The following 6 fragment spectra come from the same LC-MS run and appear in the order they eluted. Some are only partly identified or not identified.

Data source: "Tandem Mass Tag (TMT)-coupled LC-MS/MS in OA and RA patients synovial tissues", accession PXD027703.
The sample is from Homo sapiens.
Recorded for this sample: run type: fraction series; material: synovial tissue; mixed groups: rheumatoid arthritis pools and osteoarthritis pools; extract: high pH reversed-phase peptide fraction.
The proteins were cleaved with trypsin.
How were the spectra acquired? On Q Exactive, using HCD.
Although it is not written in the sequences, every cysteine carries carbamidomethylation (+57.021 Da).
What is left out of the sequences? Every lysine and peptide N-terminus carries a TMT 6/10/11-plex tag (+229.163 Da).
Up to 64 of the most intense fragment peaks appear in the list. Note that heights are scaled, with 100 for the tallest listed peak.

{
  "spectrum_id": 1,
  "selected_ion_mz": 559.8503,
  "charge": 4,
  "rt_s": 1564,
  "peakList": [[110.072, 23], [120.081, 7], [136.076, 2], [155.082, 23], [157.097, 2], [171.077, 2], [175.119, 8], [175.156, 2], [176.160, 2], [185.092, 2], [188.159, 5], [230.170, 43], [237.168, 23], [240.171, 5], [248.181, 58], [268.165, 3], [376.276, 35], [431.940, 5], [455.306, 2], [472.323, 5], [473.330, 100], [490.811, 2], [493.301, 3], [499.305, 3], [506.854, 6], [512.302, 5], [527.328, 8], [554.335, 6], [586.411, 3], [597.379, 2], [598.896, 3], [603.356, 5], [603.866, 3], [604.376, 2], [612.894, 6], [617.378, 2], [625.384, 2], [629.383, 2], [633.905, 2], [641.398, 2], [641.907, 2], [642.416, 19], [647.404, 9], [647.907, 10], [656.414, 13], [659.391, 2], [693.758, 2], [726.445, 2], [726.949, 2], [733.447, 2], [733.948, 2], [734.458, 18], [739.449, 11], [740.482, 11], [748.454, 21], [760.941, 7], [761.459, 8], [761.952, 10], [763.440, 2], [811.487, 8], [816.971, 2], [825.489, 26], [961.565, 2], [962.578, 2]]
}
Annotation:
376.276,y_1
473.330,y_2
237.168,y_2++
586.411,y_3
740.482,y_5
612.894,b_7++
656.414,b_8++
748.454,b_10++
499.305,b_10+++
825.489,b_12++
455.306,b_4-H2O++
604.376,b_7-NH3++
647.404,b_8-H2O++
739.449,b_10-H2O++
816.971,b_12-NH3++
155.082,internal-PG
157.097,internal-PS-CO
185.092,internal-PS
268.165,internal-PGL
230.170,tag ion
647.907,b_8-H2O++ M+1
ID: KRPSLPSSPSPGLPK via the M+1 peak
P(correct): 0.70

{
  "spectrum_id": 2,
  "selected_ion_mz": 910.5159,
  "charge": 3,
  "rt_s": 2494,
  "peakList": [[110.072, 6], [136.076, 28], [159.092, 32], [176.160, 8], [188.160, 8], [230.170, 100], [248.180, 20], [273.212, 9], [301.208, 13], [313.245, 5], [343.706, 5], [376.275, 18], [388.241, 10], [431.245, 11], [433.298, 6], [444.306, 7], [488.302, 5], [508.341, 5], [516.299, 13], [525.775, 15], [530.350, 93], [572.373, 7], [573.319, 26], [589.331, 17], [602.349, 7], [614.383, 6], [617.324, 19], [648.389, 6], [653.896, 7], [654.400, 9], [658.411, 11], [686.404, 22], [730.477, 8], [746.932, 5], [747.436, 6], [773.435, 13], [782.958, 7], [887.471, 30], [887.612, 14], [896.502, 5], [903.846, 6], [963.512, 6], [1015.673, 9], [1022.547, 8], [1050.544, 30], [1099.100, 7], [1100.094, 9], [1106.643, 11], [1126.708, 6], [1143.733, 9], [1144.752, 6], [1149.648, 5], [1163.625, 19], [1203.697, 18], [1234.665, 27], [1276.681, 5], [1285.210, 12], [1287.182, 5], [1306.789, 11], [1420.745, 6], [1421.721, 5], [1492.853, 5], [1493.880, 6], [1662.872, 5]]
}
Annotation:
376.275,y_1
433.298,y_2
530.350,y_3
887.612,y_4
444.306,y_4++
1015.673,y_5
508.341,y_5++
1143.733,y_6
572.373,y_6++
1306.789,y_7
653.896,y_7++
1492.853,y_8
746.932,y_8++
301.208,b_1
388.241,b_2
516.299,b_3
573.319,b_4
686.404,b_5
773.435,b_6
887.471,b_7
1050.544,b_8
1163.625,b_9
1234.665,b_10
1420.745,b_11
1099.100,b_15++
1126.708,y_6-NH3
273.212,a_1
488.302,a_3
658.411,a_5
1022.547,a_8
903.846,precursor-NH3+++
614.383,internal-QQK
136.076,Imm-Y
159.092,Imm-W
230.170,tag ion
654.400,y_7++ M+1
747.436,y_8++ M+1
ID: ASQGISNYLAWYQQKPGK via the M+3 peak
P(correct): 0.99
Molecular formula: C117[13C]12H199N28[15N]3O33 | Monoisotopic mass: 2725.5160 Da | Intensity explained: 72% | Cleavages seen: 17 of 17

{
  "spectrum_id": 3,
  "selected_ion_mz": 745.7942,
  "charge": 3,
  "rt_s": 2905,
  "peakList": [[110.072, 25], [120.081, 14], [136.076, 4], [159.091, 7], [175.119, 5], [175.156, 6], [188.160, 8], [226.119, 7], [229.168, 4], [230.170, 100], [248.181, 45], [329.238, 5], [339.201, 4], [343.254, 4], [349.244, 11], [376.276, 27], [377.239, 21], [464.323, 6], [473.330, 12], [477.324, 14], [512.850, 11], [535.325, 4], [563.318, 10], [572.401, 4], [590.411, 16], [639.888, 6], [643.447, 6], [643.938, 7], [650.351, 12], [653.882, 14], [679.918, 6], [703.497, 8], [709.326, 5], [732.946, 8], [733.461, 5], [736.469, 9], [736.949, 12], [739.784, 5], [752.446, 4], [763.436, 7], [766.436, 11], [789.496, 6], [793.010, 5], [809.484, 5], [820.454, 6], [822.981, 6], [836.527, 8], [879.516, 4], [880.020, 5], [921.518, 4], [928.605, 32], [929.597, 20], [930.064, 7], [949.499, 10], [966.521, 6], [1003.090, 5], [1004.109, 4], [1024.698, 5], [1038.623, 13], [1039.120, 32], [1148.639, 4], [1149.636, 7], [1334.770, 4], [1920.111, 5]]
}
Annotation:
376.276,y_1
477.324,y_2
590.411,y_3
703.497,y_4
928.605,y_6
736.469,y_9++
793.010,y_10++
836.527,y_11++
377.239,b_1
563.318,b_2
650.351,b_3
763.436,b_4
820.454,b_5
949.499,b_6
653.882,b_7++
766.436,b_9++
822.981,b_10++
879.516,b_11++
572.401,y_3-H2O
349.244,a_1
535.325,a_2
739.784,precursor-NH3+++
339.201,internal-PQI
120.081,Imm-F
159.091,Imm-W
230.170,tag ion
880.020,b_11++ M+1
ID: FWSLGEKPQILTK via the M+1 peak
P(correct): 0.99
Molecular formula: C98[13C]12H175N20[15N]3O25 | Monoisotopic mass: 2233.3443 Da | Intensity explained: 53% | Cleavages seen: 11 of 12

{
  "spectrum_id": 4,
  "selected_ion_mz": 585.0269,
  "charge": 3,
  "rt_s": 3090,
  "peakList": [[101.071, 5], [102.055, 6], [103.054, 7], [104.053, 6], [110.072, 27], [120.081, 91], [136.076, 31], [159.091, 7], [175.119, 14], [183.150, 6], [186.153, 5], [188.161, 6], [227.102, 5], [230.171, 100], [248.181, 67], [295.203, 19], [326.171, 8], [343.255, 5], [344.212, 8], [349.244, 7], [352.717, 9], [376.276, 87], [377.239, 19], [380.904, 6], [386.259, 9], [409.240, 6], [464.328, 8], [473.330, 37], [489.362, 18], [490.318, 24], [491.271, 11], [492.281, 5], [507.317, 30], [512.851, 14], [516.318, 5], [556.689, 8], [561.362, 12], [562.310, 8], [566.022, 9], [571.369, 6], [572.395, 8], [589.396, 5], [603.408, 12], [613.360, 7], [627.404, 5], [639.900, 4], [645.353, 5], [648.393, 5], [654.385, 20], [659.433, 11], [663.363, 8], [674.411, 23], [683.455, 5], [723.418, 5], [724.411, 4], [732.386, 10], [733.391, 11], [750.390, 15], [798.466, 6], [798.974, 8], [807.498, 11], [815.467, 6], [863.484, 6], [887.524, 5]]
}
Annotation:
175.119,y_1
589.396,y_3
295.203,y_3++
352.717,y_4++
377.239,b_1
603.408,b_3
807.498,b_5
349.244,a_1
101.071,Imm-Q
120.081,Imm-F
230.171,tag ion
ID: FLLFGIQDGKR via the M+1 peak
P(correct): 0.85
Molecular formula: C77[13C]8H136N18[15N]2O19 | Monoisotopic mass: 1751.0500 Da | Intensity explained: 30% | Cleavages seen: 6 of 10

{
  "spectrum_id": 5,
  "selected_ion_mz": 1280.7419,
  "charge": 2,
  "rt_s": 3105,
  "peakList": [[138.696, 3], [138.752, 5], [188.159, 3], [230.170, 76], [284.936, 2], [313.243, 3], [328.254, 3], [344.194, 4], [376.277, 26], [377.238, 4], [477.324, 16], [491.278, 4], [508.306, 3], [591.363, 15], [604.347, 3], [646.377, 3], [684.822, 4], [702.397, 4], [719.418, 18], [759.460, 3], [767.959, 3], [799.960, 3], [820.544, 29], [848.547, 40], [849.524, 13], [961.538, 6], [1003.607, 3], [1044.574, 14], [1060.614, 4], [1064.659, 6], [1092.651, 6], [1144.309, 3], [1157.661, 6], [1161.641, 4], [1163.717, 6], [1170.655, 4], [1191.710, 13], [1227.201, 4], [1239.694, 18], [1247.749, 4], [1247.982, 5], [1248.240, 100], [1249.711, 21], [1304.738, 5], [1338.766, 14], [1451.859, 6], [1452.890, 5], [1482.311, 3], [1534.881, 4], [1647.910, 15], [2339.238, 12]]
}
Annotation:
376.277,y_1
477.324,y_2
591.363,y_3
719.418,y_4
961.538,y_6
377.238,b_1
491.278,b_2
848.547,b_3
1092.651,b_5
1191.710,b_6
1338.766,b_7
1451.859,b_8
799.960,b_9++
702.397,y_4-NH3
1157.661,y_8-CH4SO
1304.738,y_9-CH4SO
1647.910,y_12-CH4SO
820.544,a_3
1064.659,a_5
344.194,internal-PFV
604.347,internal-PFVFL
230.170,tag ion
ID: FNKPFVFLM(ox)IEQNTK via the M+1 peak
P(correct): 0.99
Molecular formula: C112[13C]12H194N23[15N]3O29S | Monoisotopic mass: 2558.4539 Da | Intensity explained: 55% | Cleavages seen: 12 of 14

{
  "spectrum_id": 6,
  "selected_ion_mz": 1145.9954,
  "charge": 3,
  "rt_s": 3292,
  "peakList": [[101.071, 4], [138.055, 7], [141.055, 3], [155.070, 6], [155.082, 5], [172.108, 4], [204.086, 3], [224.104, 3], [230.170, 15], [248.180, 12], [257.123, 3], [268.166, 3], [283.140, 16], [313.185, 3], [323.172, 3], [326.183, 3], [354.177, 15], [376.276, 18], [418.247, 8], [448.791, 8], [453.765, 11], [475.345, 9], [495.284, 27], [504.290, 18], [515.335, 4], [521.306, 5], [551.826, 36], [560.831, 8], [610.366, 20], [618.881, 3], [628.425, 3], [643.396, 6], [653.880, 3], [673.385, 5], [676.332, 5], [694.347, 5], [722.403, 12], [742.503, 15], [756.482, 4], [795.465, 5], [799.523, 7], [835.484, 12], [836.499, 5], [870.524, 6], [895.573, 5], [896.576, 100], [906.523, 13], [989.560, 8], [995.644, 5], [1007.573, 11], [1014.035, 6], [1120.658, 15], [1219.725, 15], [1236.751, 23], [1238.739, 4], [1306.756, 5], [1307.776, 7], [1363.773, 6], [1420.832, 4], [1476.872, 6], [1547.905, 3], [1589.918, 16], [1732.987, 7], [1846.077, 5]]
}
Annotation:
376.276,y_1
475.345,y_2
742.503,y_5
799.523,y_6
896.576,y_7
448.791,y_7++
995.644,y_8
1236.751,y_11
618.881,y_11++
1589.918,y_15
795.465,y_15++
722.403,b_6
835.484,b_7
906.523,b_8
1007.573,b_9
1120.658,b_10
1219.725,b_11
1306.756,b_12
1363.773,b_13
1476.872,b_14
1547.905,b_15
1732.987,b_18
1846.077,b_19
628.425,y_4-NH3
610.366,y_11-NH3++
989.560,b_9-H2O
155.082,internal-PG
257.123,internal-GQA
268.166,internal-IPG
283.140,internal-PGQ
354.177,internal-PGQA
521.306,internal-PGPGLV
101.071,Imm-Q
230.170,tag ion
ID: GPPPSGIATLVSGIAGGAIPGQAPGSVPGPGLVK via the M+1 peak
P(correct): 0.99
Molecular formula: C150[13C]8H262N38[15N]2O44 | Monoisotopic mass: 3433.9703 Da | Intensity explained: 65% | Cleavages seen: 19 of 33